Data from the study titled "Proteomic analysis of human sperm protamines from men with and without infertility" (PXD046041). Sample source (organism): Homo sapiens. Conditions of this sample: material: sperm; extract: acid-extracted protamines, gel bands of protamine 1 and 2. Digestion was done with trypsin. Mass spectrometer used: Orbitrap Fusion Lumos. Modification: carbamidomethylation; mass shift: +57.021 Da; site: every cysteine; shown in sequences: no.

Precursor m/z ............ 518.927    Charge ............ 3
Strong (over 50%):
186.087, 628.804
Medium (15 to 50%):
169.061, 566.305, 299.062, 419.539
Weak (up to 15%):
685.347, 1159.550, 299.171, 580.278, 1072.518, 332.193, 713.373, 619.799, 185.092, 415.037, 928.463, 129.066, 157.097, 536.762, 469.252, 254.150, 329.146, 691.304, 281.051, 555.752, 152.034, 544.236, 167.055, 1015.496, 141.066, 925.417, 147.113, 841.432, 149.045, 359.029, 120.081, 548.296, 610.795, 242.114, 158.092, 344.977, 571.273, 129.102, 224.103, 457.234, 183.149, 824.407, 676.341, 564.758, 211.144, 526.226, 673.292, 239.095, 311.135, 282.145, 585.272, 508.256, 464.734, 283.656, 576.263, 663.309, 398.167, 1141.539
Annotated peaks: 120.08: F immonium; 129.10: y1-H2O; 147.11: y1; 157.10: internal PS-CO; 158.09: a2; 169.06: b2-NH3; 183.15: internal LP-CO; 185.09: internal PS; 186.09: b2; 211.14: internal LP; 224.10: internal PSG-H2O; 242.11: internal PSG; 282.15: b3-NH3; 283.66: y5++; 299.17: b3; 329.15: internal PSGS; 332.19: y3; 419.54: y12+++; 457.23: y13+++; 464.73: y8++; 469.25: y4; 508.26: y9++; 536.76: y10++; 544.24: internal PSGSSQ; 566.31: y5; 571.27: y11-H2O++; 580.28: y11++; 619.80: y12-H2O++; 628.80: y12++; 676.34: y13-H2O++; 685.35: y13++; 713.37: y6; 824.41: y7-NH3; 841.43: y7; 928.46: y8; 1015.50: y9; 1072.52: y10; 1141.54: y11-H2O; 1159.55: y11
Peptide: GQLPSGSSQFPHGQK (0.99)
PTMs: none | Molecular formula: C67H103N21O22 | Calculated monoisotopic mass: 1553.7587 Da | Intensity explained: 82% | Cleavages seen: 12 of 14 | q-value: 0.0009 | Protein match: Semenogelin-2 (SEMG2, Q02383) | Residues: 30-44 | Neutral mass: 1553.759 Da | Order taken from the database: G1-Q2, G13-Q14